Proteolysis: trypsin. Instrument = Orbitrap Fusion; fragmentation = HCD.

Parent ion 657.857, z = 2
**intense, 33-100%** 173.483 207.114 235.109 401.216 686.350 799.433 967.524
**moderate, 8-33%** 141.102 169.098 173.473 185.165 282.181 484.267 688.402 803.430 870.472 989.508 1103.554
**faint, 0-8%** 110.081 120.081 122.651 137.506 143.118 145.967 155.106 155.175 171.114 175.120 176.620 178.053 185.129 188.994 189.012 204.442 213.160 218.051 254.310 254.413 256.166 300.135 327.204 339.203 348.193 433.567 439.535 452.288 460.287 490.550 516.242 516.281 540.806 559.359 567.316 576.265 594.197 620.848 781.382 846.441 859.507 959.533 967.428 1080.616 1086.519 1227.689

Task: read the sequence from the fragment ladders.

The precursor m/z of 657.857 at charge 2+ translates to a neutral mass of 1313.699 Da.

y series, C-terminal end first, starting from the mass of water plus a proton (19.018):
y1 175.120: +156.102 = R
y3 401.216: +226.096 = a gap that could be E + P
y4 516.242: +115.026 = D
y6 686.350: +170.108 = a gap that could be A + V, or G + L/I
y7 799.433: +113.083 = L/I
y8 870.472: +71.039 = A
y9 967.524: +97.052 = P
y10 1080.616: +113.092 = L/I
y11 1227.689: +147.073 = F
What remains between the final y ion and the whole peptide (MH+)? 87.02 = S

b ladder, read from the N-terminal end, beginning with a proton (1.007):
b2 235.109: +234.102 = a gap that could be A + Y, or F + S, or H + P
b3 348.193: +113.084 = L/I
b5 516.281: +168.088 = a gap that could be A + P

That gives SFLPAL<gap 170.108>D<gap 226.096>R; these steps do not settle the rest. Read L as L or I.

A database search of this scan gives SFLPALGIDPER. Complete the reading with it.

Gap 170.108 -> GI (170.106)
Gap 226.096 -> PE (226.095)
The whole peptide comes to 1313.698 Da, against 1313.699 measured.

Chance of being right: 99%
Explained peaks:
imm F: 120.081
internal PA-CO: 141.102
internal LG-CO: 143.118
internal PA: 169.098
internal LG: 171.114
y1+: 175.120
internal AL: 185.129
a2+: 207.114
b2+: 235.109
internal LPA: 282.181
internal PALG: 339.203
b3+: 348.193
y3+: 401.216
internal PALGI: 452.288
y9++: 484.267
y4+: 516.242
b5+: 516.281
y10++: 540.806
internal PALGID: 567.316
y6+: 686.350
y7+: 799.433
y8+: 870.472
y9+: 967.524
y10+: 1080.616
y11+: 1227.689
Further peaks fit a co-eluting peptide: LVNWDEVATRL (2+, m/z 658.35): b2+ 213.160, b3+ 327.204, y4+ 460.287, y5+ 559.359, y6+ 688.402, y7+ 803.430, y8+ 989.508, y9+ 1103.554